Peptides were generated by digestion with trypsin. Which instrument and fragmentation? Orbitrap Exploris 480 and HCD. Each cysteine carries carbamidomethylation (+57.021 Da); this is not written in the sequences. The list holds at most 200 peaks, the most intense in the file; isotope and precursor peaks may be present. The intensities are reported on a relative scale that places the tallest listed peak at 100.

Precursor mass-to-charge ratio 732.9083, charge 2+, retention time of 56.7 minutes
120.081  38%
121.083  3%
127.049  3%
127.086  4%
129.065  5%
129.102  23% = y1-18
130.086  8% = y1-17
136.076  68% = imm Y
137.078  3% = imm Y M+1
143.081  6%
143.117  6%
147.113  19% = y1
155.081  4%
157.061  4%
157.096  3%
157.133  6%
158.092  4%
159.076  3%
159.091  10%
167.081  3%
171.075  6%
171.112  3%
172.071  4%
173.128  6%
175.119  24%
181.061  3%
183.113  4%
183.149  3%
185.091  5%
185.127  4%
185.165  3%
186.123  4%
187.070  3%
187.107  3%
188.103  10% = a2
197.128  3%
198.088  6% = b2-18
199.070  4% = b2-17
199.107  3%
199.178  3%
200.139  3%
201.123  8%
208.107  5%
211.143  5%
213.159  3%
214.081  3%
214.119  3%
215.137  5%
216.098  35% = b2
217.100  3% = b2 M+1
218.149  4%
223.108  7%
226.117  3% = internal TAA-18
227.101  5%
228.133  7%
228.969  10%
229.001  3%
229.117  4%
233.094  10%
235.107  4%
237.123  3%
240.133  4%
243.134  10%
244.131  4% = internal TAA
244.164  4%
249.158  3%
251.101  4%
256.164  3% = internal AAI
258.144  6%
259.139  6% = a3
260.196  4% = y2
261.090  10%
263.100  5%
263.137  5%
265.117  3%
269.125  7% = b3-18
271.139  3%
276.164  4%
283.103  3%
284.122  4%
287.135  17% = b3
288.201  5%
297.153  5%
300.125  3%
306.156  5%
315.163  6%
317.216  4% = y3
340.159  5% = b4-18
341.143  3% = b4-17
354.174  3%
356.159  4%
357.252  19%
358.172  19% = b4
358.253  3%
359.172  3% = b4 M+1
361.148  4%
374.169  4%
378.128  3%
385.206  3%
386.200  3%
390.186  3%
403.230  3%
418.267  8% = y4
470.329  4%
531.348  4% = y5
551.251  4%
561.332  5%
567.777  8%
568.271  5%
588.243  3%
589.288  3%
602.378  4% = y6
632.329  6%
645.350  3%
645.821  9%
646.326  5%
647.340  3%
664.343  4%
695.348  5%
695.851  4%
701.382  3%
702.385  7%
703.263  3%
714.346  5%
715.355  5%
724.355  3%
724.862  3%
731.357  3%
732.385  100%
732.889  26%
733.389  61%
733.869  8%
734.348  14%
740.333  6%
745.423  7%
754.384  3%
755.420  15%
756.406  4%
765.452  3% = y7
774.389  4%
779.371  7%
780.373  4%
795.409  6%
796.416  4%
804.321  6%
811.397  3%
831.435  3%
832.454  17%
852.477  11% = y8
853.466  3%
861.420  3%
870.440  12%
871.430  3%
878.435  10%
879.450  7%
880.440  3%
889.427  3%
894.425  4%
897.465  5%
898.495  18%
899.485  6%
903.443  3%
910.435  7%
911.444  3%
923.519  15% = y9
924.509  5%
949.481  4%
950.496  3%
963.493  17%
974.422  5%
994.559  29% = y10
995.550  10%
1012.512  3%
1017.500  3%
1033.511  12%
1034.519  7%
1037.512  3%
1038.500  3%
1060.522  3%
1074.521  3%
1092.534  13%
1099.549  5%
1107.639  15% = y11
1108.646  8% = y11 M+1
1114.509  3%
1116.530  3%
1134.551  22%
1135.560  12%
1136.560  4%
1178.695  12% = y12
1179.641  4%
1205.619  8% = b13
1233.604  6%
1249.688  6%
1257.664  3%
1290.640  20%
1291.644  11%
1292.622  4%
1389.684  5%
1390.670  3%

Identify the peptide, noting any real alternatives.
NTAAIAASYALTGLK
Match probability: 99%